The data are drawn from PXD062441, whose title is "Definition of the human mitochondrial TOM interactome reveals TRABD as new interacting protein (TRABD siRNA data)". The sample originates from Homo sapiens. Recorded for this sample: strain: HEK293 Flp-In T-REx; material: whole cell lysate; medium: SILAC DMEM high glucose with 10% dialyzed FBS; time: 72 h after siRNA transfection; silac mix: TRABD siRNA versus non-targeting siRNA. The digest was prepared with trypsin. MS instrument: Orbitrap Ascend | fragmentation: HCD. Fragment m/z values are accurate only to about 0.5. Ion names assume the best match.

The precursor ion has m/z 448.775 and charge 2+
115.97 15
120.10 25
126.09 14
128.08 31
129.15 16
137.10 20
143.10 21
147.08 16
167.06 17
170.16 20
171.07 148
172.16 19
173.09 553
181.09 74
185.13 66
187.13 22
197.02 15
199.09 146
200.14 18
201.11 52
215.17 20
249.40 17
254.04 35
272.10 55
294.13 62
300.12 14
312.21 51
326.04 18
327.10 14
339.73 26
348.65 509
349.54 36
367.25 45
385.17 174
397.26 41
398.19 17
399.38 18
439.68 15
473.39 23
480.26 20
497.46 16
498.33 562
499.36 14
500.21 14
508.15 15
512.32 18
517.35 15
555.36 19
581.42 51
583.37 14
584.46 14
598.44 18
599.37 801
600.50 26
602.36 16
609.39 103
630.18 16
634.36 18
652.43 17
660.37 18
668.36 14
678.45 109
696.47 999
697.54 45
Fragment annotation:
173.09  a2
185.13  y1
201.11  b2
272.10  y2
348.65  y6^2+
367.25  y3-18
385.17  y3
480.26  y4-18
498.33  y4
499.36  y4 M+1
581.42  y5-18
599.37  y5
600.50  y5 M+1
678.45  y6-18
696.47  y6
697.54  y6 M+1
Candidate sequences:
* SIPTLISR(+10) (confidence 99%)
Mods: a heavy SILAC label on R8; Chemical formula: C33[13C]6H71N7[15N]4O12; Explained intensity: 75%; Protein's organism: Homo sapiens; Measured neutral mass: 895.535 Da; Order not shown by the fragments: S1-I2